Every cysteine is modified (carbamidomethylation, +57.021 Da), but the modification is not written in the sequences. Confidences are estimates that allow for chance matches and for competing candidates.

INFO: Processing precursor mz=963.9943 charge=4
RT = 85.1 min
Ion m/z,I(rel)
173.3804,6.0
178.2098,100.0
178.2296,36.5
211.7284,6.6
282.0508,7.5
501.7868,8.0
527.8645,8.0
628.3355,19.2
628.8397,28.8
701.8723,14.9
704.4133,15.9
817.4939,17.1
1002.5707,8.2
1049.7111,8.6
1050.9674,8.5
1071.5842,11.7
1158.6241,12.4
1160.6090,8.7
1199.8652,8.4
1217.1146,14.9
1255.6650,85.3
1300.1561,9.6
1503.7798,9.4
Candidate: RVYATILNAGTNTDGFK(+114.04)EQGVTFPSGDIQEQLIR
Posterior probability: 60%
Measured neutral mass: 3851.948 Da
Labelled peaks: y9 (1071.58) | y10 (1158.62) | y11 (1255.67) | y11^2+ (628.34) | y12^2+ (701.87) | y13 (1503.78) | b6 (704.41) | b7 (817.49) | b9 (1002.57) | b9^2+ (501.79) | b12-H2O^2+ (628.84) | b22-H2O^2+ (1217.11)

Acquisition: The sample was sourced from Homo sapiens. Experimental condition: strain: HEK293T; material: cells; extract: K-ε-GG ubiquitin remnant peptide enrichment. Digestion: trypsin. Spectra were acquired by HCD fragmentation; the instrument was Orbitrap Fusion Lumos.